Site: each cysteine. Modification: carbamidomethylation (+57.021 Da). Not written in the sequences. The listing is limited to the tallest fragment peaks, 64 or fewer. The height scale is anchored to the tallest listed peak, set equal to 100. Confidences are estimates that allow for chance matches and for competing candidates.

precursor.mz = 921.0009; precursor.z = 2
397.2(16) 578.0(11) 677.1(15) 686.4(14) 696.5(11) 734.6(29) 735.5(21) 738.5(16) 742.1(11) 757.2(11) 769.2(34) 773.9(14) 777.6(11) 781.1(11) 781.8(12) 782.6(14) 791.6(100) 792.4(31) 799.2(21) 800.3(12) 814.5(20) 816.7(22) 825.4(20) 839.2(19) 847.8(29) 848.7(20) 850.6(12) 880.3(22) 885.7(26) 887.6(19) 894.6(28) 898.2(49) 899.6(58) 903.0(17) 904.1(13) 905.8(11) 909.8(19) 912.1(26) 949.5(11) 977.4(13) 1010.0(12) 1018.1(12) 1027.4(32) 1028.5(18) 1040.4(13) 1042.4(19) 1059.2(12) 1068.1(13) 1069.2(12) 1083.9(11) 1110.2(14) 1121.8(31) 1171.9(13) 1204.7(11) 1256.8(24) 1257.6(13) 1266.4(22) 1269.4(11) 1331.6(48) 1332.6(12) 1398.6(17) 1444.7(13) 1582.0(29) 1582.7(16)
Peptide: ATSHICEVEKEIALLK
Certainty: confident, 99%
Formula: C80H137N21O26S
Theoretical neutral mass: 1839.9764 Da
Precursor error: +5.9 ppm
Backbone bonds with an ion: 9 of 15
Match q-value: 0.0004
Protein: CAP-Gly domain-containing linker protein 2 (CLIP2, Q9UDT6)
Location: 385-400
Measured neutral mass: 1839.987 Da
Order not shown by the fragments: T2-S3, E11-K16
Annotated peaks:
686.4  y6+
814.5  y7+
1042.4  y9+
1171.9  y10+
1331.6  y11+
1444.7  y12+
1582.0  y13+
885.7  y15++
397.2  b4+
799.2  b7+
898.2  b8+
1027.4  b9+
880.3  b8-H2O+
1266.4  b11-H2O+
791.6  y13++ or b14++
912.1  p-H2O++
800.3  b7+ M+1
1028.5  b9+ M+1
1332.6  y11+ M+1

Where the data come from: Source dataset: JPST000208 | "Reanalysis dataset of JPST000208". The origin of the sample is Homo sapiens. Sample conditions: material: cultured cells; health: colorectal cancer; mixed cell lines: SW480 (non-metastatic) and SW620 (metastatic). enzyme=trypsin. MS instrument: LTQ Orbitrap Velos. Fragments were measured at unit resolution, so match them within 0.5 m/z.